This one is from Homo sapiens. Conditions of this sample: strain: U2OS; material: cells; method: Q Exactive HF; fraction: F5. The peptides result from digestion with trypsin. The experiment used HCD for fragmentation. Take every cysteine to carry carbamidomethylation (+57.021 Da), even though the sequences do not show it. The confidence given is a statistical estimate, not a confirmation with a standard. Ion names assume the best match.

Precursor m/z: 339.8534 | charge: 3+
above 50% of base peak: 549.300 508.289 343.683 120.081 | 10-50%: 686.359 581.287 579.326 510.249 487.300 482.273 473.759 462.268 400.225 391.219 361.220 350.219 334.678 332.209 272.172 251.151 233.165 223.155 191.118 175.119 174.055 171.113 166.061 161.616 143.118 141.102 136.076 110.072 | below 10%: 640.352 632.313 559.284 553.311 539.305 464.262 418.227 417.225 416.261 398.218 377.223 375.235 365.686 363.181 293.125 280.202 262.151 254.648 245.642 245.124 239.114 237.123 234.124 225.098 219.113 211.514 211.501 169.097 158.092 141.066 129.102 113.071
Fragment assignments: H immonium (110.07) | F immonium (120.08) | y_1-NH3+ (158.09) | y_1+ (175.12) | a_2+ (191.12) | b_2+ (219.11) | internal IH-CO (223.16) | internal HS (225.10) | internal IH (251.15) | y_6-H2O++ (334.68) | y_6++ (343.68) | y_3+ (375.24) | y_7-H2O++ (391.22) | internal FIH (398.22) | y_7++ (400.23) | y_4+ (462.27) | y_8++ (473.76) | y_5+ (549.30) | y_6+ (686.36)
Possible peptides:
* AFIHSSSLR (99%)
PTMs: none
Chemical formula: C45H72N14O13
Theoretical neutral mass: 1016.5403 Da
Protein: Zinc finger protein 69 (ZNF69, Q9UC07)
Taxon: Homo sapiens
Order not fixed by the main ion series: S7-L8